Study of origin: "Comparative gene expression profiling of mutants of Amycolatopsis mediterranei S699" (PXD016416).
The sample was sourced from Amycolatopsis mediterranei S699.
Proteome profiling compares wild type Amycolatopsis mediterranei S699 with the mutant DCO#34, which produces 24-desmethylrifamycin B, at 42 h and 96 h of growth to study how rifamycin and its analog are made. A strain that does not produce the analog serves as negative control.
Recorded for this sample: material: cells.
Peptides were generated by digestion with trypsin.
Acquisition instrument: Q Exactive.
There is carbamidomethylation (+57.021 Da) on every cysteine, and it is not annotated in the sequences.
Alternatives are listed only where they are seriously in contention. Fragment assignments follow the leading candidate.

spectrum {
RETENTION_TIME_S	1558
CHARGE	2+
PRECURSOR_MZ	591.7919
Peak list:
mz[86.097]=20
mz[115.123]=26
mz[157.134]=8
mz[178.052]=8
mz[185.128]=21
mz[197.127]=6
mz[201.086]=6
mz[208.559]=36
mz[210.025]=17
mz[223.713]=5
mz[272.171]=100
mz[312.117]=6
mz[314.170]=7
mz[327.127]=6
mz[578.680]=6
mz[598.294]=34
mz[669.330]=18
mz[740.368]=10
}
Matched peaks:
272.171 → y(2)+
598.294 → y(5)+
669.330 → y(6)+
740.368 → y(7)+
185.128 → b(2)+
314.170 → b(3)+
157.134 → a(2)+
201.086 → internal AE
327.127 → internal PND
86.097 → immonium L/I
First choice: LAEEAAPNDPR
Certainty: 0.99
PTMs: none
Precursor error: +1.3 ppm
Intensity explained: 68%
Bond coverage: 6 of 10
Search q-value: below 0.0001
Protein match: Alpha-1,2-mannosidase (RAM_23660, A0A9R0NYW6)
Protein's organism: Amycolatopsis mediterranei
Measured neutral mass: 1181.569 Da